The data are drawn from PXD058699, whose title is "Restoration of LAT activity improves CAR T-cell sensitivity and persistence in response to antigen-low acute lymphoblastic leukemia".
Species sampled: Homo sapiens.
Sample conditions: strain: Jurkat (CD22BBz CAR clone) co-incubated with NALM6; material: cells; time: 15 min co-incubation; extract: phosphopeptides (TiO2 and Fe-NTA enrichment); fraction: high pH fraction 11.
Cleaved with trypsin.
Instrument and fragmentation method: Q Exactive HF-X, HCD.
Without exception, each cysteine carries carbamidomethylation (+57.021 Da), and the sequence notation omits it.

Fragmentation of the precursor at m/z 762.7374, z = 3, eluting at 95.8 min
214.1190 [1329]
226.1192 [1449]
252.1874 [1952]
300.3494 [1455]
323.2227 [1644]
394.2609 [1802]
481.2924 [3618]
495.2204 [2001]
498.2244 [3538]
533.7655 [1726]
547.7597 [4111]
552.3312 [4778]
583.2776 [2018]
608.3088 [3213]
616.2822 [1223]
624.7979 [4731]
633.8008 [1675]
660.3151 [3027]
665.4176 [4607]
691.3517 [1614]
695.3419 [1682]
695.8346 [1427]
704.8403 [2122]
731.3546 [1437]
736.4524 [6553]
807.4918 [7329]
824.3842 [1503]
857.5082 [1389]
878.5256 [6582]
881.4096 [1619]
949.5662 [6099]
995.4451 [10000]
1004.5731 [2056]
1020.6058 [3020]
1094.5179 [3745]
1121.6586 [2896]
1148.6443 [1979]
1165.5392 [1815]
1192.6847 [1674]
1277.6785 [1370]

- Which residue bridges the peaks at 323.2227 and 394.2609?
  The spacing comes out at 71.0382. That corresponds to alanine (A), residue mass 71.0371.

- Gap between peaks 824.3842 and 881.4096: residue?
  The distance between the peaks is 57.0254, which fits the residue mass of glycine (G), 57.0215.

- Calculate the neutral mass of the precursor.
  2285.190 Da, the result of (m/z minus 1.00728) times 3.

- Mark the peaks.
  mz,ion
252.1874,y(2)
323.2227,y(3)
394.2609,y(4)
481.2924,y(5)
552.3312,y(6)
665.4176,y(7)
736.4524,y(8)
807.4918,y(9)
878.5256,y(10)
949.5662,y(11)
1020.6058,y(12)
1121.6586,y(13)
1192.6847,y(14)
495.2204,b(4)
608.3088,b(5)
695.3419,b(6)
824.3842,b(7)
881.4096,b(8)
995.4451,b(9)
498.2244,b(9)²⁺
1094.5179,b(10)
547.7597,b(10)²⁺
1165.5392,b(11)
583.2776,b(11)²⁺
633.8008,b(12)²⁺
704.8403,b(14)²⁺
624.7979,b(12)-H2O²⁺
660.3151,b(13)-H2O²⁺
695.8346,b(14)-H2O²⁺
731.3546,b(15)-H2O²⁺
214.1190,int(NV)

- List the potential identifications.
  VEHEISEGNVATAAAAALASAATK[Label:2H(4)] 99%

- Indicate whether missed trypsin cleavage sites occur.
  No.

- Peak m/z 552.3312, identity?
  The annotation at m/z 552.3312 is y(6), which stands for the last 6 residues (ASAATK), charge 1+.